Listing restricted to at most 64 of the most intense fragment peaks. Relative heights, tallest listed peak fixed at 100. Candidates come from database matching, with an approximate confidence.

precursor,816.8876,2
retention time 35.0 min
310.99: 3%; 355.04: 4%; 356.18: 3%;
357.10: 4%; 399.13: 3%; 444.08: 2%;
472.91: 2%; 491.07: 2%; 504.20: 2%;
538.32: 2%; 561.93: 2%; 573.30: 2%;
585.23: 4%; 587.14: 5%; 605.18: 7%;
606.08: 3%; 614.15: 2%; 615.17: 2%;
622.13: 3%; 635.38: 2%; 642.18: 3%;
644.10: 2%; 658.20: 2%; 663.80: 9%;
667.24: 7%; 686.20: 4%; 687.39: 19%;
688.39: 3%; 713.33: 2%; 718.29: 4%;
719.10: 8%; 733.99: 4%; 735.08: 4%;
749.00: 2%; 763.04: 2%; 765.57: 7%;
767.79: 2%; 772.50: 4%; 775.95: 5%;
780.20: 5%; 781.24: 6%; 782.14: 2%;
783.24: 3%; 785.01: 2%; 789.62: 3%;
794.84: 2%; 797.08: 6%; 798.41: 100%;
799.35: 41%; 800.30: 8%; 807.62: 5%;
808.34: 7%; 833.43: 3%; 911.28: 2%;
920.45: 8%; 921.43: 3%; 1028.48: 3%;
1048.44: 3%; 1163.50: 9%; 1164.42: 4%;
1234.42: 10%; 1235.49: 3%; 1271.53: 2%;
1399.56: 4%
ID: ADIVADQSDINEQSK
Confidence in the match: 0.99
Modified residues: none; Molecular formula: C66H109N19O29; Calculated monoisotopic mass: 1631.7639 Da; Precursor mass error: -2.0 ppm; Matched intensity: 23%; Cleavages seen: 11 of 14; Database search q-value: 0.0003; Order not shown by the fragments: A1-I3, S14-K15
Interpreted peaks:
mz,ion
399.13,b4
491.07,y4
585.23,b6
587.14,y5-H2O
605.18,y5
606.08,y5 M+1
667.24,y12++
713.33,b7
718.29,y6
783.24,b8-NH3
833.43,y7
920.45,y8
921.43,y8 M+1
1028.48,b10
1048.44,y9
1163.50,y10
1164.42,y10 M+1
1234.42,y11
1235.49,y11 M+1
1271.53,b12
1399.56,b13

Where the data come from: Peptides were produced with trypsin as the protease. Fragment ions were generated by CID. Fragment tolerance: 0.5 m/z.